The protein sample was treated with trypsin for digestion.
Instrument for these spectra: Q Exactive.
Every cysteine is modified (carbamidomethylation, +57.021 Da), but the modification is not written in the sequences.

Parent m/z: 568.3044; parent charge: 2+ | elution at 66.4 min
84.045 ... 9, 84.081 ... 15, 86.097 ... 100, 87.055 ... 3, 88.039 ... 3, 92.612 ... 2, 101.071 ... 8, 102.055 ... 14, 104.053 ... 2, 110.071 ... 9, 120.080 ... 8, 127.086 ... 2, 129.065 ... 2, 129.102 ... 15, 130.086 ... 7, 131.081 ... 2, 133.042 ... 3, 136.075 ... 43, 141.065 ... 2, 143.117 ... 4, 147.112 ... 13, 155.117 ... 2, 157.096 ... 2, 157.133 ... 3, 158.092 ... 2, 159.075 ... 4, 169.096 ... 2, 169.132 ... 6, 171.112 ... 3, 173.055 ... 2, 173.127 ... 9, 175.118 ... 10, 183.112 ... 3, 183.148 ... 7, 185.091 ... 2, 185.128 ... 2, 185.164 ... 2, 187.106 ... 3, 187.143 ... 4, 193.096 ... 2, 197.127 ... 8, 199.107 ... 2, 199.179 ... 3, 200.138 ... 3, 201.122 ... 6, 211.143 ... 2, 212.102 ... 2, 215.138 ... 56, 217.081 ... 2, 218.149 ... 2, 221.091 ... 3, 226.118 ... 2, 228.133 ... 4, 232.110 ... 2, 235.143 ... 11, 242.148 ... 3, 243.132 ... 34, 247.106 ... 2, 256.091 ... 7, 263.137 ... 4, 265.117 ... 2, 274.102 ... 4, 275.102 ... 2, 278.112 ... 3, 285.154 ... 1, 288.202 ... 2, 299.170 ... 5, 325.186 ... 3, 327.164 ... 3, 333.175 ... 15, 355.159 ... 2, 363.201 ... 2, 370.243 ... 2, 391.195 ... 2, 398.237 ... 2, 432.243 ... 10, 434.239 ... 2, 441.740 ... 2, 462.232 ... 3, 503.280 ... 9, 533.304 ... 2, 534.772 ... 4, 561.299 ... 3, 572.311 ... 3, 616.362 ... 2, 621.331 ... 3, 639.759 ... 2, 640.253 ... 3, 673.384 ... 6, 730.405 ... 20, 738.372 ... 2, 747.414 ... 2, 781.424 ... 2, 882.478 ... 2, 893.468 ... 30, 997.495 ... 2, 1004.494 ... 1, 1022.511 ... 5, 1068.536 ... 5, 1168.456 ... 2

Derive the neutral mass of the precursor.
1134.594 Da, obtained as 2 × (m/z − 1.00728).

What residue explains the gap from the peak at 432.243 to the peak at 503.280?
That is a gap of 71.037, so it matches alanine (A) (residue mass 71.037).

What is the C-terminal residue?
Lysine, written K.

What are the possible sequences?
1. LEYGGLAVGEK: 99%

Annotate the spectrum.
[(84.045, "immonium E-18"), (84.081, "immonium K-17"), (86.097, "immonium L/I"), (102.055, "immonium E"), (129.102, "y_1-18"), (130.086, "y_1-17"), (136.075, "immonium Y"), (143.117, "internal GL-28"), (147.112, "y_1"), (157.096, "internal VG"), (157.133, "internal LA-28"), (171.112, "internal GL"), (185.128, "internal LA"), (193.096, "internal YG-28"), (215.138, "a_2"), (221.091, "internal YG"), (228.133, "internal GGL"), (242.148, "internal GLA"), (243.132, "b_2"), (278.112, "internal YGG"), (299.170, "internal GGLA"), (333.175, "y_3"), (391.195, "internal YGGL"), (432.243, "y_4"), (503.280, "y_5"), (616.362, "y_6"), (673.384, "y_7"), (730.405, "y_8"), (893.468, "y_9"), (1004.494, "y_10-18"), (1022.511, "y_10")]
Probable co-eluting peptide: GDTVYVADTENHLIR [z=3] - b_2 173.055, y_1 175.118, b_3 274.102, y_2 288.202, y_6 781.424, y_7 882.478, y_8 997.495, y_9 1068.536